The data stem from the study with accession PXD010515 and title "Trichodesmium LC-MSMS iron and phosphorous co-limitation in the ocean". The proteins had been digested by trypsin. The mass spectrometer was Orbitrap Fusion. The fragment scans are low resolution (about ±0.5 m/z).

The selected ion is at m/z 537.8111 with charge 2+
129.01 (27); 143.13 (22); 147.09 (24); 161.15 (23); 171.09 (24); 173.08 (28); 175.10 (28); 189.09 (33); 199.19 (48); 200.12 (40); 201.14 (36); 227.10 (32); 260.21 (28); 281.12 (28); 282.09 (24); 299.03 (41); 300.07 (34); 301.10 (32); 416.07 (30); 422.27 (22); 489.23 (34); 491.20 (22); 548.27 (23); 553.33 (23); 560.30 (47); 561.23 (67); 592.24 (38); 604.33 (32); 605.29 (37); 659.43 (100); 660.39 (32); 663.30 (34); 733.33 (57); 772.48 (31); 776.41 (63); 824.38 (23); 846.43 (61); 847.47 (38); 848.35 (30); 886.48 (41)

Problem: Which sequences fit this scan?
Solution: STNIVNSVIK
Match probability: 99%

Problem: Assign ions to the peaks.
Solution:
147.09 → y1
260.21 → y2
560.30 → y5
281.12 → y5++
659.43 → y6
772.48 → y7
886.48 → y8
189.09 → b2
416.07 → b4
129.01 → y1-H2O
171.09 → b2-H2O
161.15 → a2
660.39 → y6 isotope